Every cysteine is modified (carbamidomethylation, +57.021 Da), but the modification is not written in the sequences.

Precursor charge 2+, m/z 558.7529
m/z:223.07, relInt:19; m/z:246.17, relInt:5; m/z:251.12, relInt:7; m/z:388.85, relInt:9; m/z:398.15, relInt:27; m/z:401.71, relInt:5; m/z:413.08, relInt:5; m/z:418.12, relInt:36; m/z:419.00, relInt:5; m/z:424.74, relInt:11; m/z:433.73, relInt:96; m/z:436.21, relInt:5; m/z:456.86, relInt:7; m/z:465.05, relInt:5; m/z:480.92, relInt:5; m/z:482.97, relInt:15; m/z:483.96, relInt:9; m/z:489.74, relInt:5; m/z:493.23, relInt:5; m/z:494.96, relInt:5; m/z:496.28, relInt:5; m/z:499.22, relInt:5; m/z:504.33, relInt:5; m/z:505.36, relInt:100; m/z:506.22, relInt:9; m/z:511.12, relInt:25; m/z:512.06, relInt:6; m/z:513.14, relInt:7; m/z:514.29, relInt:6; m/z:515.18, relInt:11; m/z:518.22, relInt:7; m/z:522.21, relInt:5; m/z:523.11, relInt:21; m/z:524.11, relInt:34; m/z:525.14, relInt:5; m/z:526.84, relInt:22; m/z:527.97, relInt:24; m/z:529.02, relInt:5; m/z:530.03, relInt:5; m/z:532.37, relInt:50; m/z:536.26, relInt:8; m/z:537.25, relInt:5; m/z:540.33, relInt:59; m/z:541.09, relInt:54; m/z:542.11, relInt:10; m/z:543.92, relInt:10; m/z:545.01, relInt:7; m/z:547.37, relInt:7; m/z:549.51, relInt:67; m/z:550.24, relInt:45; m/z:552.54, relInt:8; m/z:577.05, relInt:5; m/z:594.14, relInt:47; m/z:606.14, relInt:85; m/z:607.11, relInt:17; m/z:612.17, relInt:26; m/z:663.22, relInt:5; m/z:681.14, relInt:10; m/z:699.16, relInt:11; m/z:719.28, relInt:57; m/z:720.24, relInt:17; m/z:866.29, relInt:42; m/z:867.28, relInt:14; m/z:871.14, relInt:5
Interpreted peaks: 246.17 y2 +AR | 418.12 y4 +N[Deamidated]G | 606.14 y6 +TS | 719.28 y7 +I | 866.29 y8 +M[Oxidation] | 433.73 y8++ | 515.18 y9++ +Y | 251.12 b2 +SY | 398.15 b3 +M[Oxidation] | 511.12 b4 +I | 612.17 b5 +T | 699.16 b6 +S | 871.14 b8 +N[Deamidated]G | 424.74 y8-H2O++ | 493.23 b4-H2O | 594.14 b5-H2O | 681.14 b6-H2O | 223.07 a2 | 549.51 parent-H2O++ | 419.00 y4 iso1 | 512.06 b4 iso1 | 607.11 y6 iso1 | 720.24 y7 iso1 | 867.28 y8 iso1
Proposed sequence: SYM[Oxidation]ITSN[Deamidated]GAR
Probability correct: 95%
Mods: oxidation on M3 and deamidation on N7 | Formula: C45H73N13O18S | Calculated mass: 1115.4917 Da | Intensity explained: 51% | Bonds covered: 7 of 9 | From protein: Pyridoxal phosphate phosphatase YigL (yigL, Q8X8L6) | Residues: 60-69 | Measured neutral mass: 1115.491 Da

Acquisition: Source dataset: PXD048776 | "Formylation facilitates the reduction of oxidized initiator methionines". Sample: Escherichia coli. The sample: method: C18 nanoLC, Orbitrap Fusion Lumos, positive mode, DDA CID. Proteolysis: trypsin. MS2 fragmentation method: CID. Fragment tolerance: 0.5 m/z.